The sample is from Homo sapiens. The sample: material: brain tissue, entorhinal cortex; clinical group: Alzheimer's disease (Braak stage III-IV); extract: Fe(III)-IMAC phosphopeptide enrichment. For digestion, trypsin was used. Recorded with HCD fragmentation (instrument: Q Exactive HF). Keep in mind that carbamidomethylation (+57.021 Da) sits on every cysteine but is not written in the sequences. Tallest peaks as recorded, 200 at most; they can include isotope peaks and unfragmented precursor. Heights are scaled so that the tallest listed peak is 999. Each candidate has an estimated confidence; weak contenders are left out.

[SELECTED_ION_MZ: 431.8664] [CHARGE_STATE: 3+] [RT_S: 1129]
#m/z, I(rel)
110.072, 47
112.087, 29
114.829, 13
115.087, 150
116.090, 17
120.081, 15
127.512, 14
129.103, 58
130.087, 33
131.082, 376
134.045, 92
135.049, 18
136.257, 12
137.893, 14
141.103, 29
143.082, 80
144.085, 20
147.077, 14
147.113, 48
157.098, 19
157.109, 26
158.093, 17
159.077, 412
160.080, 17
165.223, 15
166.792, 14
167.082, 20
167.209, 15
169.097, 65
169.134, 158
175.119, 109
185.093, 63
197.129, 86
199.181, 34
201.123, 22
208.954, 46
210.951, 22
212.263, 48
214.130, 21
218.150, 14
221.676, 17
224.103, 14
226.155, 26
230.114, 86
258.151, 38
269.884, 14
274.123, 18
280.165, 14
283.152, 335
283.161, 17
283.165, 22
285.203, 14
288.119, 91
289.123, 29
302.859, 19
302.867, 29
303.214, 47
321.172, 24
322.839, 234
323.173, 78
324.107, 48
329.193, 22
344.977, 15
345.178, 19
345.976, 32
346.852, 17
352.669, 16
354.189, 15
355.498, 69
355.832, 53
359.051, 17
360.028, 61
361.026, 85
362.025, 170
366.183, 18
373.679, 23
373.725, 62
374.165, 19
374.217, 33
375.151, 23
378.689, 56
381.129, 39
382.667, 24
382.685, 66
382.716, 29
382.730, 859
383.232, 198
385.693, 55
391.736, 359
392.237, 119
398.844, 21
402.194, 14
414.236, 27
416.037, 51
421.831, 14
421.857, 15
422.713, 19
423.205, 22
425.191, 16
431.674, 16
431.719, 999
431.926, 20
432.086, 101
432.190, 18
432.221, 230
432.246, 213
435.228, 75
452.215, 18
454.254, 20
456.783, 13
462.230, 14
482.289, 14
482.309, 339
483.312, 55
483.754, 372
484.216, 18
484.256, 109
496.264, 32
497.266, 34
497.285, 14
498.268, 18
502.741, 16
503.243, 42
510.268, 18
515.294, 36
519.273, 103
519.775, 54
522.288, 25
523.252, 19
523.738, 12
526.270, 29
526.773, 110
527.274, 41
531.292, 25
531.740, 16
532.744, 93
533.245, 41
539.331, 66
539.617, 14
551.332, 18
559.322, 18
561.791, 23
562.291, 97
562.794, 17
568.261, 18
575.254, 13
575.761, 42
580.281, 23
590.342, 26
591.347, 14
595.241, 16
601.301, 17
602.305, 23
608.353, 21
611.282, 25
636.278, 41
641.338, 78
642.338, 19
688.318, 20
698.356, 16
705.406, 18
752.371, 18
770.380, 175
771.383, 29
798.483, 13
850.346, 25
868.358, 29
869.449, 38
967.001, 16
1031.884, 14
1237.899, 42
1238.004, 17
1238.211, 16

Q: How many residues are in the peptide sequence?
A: 12 amino acid residues.

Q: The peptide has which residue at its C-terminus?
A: That is lysine (K).

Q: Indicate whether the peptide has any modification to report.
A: Yes, report phosphorylation on S8.

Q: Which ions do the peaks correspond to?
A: y1 = 147.11 | y2 = 303.21 | y4 = 515.29 | y4 2+ = 258.15 | y7 = 868.36 | y8 2+ = 484.22 | y9 2+ = 532.74 | y9 3+ = 355.50 | y10 2+ = 568.26 | b2 = 159.08 | b3 = 230.11 | y1-H2O = 129.10 | y1-NH3 = 130.09 | y2-H2O = 285.20 | y4-H2O = 497.29 | y6-H3PO4 = 641.34 | y6-H3PO4 2+ = 321.17 | y7-H3PO4 = 770.38 | y7-H2O = 850.35 | y7-H3PO4 2+ = 385.69 | y8-H3PO4 = 869.45 | y8-H3PO4 2+ = 435.23 | y9-H3PO4 2+ = 483.75 | y9-H2O 2+ = 523.74 | y10-H3PO4 2+ = 519.27 | a2 = 131.08 | imm(R-NH3) = 112.09 | b2 isotope = 160.08 | y9 3+ isotope = 355.83 | y9-H3PO4 2+ isotope = 484.26 | y10-H3PO4 2+ isotope = 519.78 | y9 2+ isotope = 533.25 | y6-H3PO4 isotope = 642.34 | y7-H3PO4 isotope = 771.38

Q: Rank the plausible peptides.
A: SAAPVEGS[Phospho]PDRK (almost certain)